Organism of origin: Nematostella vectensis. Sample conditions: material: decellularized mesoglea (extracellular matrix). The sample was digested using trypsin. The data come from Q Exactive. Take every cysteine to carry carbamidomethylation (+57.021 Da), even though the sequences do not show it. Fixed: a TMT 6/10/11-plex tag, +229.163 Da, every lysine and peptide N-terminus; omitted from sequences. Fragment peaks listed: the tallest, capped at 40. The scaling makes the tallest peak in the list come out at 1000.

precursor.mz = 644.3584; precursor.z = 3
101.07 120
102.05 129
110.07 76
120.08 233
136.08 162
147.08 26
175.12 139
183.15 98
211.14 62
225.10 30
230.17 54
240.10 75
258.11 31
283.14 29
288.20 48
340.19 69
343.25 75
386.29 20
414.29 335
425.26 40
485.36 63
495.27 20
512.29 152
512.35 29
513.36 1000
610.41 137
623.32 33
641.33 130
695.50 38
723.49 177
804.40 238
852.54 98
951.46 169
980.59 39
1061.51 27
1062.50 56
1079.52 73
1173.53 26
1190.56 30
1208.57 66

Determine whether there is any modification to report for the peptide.
No, none.

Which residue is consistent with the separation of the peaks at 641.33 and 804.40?
The gap is 163.07, which matches tyrosine (Y), residue mass 163.06.

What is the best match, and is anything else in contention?
LAVPIEQFYESHLR [99%]

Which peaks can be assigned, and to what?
{"175.12": "y1", "288.20": "y2", "425.26": "y3", "512.29": "y4", "641.33": "y5", "804.40": "y6", "951.46": "y7", "1079.52": "y8", "1208.57": "y9", "343.25": "b1", "414.29": "b2", "513.36": "b3", "610.41": "b4", "723.49": "b5", "852.54": "b6", "980.59": "b7", "495.27": "y4-NH3", "623.32": "y5-H2O", "1061.51": "y8-H2O", "1062.50": "y8-NH3", "1190.56": "y9-H2O", "386.29": "a2", "485.36": "a3", "695.50": "a5", "183.15": "int PI-CO", "211.14": "int PI", "225.10": "int SH", "240.10": "int EQ-H2O", "258.11": "int EQ", "340.19": "int PIE", "101.07": "imm. Q", "102.05": "imm. E", "110.07": "imm. H", "120.08": "imm. F", "136.08": "imm. Y", "230.17": "intact tag"}

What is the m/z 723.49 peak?
The ion b5 gives the peak at m/z 723.49; it corresponds to the first 5 residues (LAVPI), charge 1+.

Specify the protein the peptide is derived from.
Dedicator of cytokinesis 1 (NEMVEDRAFT_v1g159083, A7RIE1), residues 495 to 508.

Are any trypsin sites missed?
Missed sites: 0.

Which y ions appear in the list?
y1, y2, y3, y4, y5, y6, y7, y8 and y9.